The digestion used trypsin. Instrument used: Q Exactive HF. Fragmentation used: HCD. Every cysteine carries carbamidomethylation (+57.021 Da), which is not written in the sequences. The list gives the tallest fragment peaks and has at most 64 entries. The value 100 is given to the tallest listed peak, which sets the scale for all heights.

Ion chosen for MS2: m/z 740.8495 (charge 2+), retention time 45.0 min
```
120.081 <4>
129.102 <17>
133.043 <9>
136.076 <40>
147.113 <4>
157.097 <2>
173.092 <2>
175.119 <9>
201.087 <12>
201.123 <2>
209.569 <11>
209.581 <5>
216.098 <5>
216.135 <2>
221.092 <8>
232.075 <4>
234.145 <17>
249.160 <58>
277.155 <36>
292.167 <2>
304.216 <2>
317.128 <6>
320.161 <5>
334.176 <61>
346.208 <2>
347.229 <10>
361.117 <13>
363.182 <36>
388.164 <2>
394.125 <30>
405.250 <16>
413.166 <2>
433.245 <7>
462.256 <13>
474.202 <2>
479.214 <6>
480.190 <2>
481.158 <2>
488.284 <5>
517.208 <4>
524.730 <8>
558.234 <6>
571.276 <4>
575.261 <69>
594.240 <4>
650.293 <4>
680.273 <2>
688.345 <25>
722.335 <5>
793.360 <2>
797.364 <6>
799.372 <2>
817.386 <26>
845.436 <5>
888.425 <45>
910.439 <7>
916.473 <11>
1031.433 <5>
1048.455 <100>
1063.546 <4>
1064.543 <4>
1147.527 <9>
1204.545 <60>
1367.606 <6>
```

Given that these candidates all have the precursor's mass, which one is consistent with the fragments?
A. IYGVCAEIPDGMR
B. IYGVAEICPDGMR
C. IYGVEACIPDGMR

Choice A, IYGVCAEIPDGMR. Match counts for b and y ions: 15 for A, 11 for B and 13 for C.

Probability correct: 99%
Fragment matches: 1048.455 -> y9 | 575.261 -> y5 | 334.176 -> b3 | 1204.545 -> y11 | 249.160 -> a2 | 888.425 -> y8 | 136.076 -> immonium Y | 363.182 -> y3 | 277.155 -> b2 | 817.386 -> y7 | 688.345 -> y6 | 129.102 -> int(GV-28) | 405.250 -> a4 | 361.117 -> int(CAE) | 175.119 -> y1 | 1147.527 -> y10 | 133.043 -> immonium C(cam) | 524.730 -> y9^2+ | 221.092 -> int(YG) | 433.245 -> b4 | 317.128 -> int(GVC) | 558.234 -> y5-17 | 1367.606 -> y12 | 320.161 -> int(YGV) | 1031.433 -> y9-17 | 232.075 -> int(CA) | 793.360 -> b7 | 474.202 -> int(CAEI) | 157.097 -> int(GV) | 388.164 -> int(GVCA) | 480.190 -> int(YGVC) | 799.372 -> y7-18
Further peaks fit a co-eluting peptide: AETNFAEEVAAAAKG (2+), giving 201.087 -> b2 | 346.208 -> y4 | 488.284 -> y6 | 845.436 -> y9 | 916.473 -> y10 | 1063.546 -> y11